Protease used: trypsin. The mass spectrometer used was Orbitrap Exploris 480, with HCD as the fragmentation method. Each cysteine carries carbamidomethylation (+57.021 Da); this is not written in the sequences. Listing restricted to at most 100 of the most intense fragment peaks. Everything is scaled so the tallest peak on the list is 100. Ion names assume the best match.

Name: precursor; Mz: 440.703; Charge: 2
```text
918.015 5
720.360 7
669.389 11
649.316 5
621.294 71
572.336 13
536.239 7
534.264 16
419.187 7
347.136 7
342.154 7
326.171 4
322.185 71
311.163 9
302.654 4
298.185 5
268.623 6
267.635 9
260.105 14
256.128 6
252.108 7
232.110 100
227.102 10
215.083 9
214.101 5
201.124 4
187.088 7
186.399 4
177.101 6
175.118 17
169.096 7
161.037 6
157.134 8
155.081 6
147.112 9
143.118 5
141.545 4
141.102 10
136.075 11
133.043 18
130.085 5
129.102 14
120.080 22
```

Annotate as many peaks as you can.
175.118: y1 +R, 322.185: y2 +F, 534.264: y4 +PD, 267.635: y4^2, 621.294: y5 +S, 720.360: y6 +V, 260.105: b2 +CV, 347.136: b3 +S, 133.043: a1, 232.110: a2, 120.080: imm F

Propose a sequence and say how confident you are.
  CVSPDFR 98%

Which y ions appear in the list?
y1, y2, y4, y5 and y6.

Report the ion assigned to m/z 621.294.
m/z 621.294: y5, the last 5 residues (SPDFR), charge 1+.

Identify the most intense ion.
The signal at m/z 232.110 corresponds to a2, namely the first 2 residues (CV), charge 1+, minus CO.